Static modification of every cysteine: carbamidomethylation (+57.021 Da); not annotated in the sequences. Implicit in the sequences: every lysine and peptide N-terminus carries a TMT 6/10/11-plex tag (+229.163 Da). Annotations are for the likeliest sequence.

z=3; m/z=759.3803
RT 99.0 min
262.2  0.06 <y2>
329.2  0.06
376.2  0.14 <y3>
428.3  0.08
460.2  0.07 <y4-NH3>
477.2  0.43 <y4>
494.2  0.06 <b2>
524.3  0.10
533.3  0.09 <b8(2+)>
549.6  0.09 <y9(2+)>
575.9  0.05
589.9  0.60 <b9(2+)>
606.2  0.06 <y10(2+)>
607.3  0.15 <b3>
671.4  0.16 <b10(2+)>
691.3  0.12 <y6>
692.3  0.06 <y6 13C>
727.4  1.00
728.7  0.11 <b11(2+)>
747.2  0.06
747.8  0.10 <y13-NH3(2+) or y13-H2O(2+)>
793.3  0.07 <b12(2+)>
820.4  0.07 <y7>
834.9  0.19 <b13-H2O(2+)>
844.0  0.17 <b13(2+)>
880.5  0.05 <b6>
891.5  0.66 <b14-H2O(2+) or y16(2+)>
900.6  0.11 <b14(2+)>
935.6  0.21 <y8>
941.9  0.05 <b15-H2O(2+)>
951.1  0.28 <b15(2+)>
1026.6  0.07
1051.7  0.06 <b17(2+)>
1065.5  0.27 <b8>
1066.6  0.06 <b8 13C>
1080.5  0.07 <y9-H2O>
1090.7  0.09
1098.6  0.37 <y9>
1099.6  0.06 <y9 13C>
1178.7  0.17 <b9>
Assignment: TYIGTDGQIYDETITNSR
Conf.: high, 99%
Modified residues: only the fixed ones
Formula: C95[13C]4H155N24[15N]O36
Mass error: +0.9 ppm
Explained intensity: 78%
Cleavages seen: 13 of 17
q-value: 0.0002
Protein match: SPFH domain/Band 7 family protein (PAPYR_3685, A0ABQ8UNB1)
Protein positions: 71-88
Residues the ladder does not order: T1-Y2, G4-D6, G7-Q8

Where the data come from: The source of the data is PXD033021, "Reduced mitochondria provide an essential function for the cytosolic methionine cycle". Sampled organism(s): Paratrimastix pyriformis. Sample conditions: material: cells; tmt channels: differential centrifugation subcellular fractions (LOPIT). Protein cleavage by trypsin. Spectra were acquired by CID fragmentation; the instrument was Orbitrap Fusion. Fragment m/z values are accurate only to about 0.5.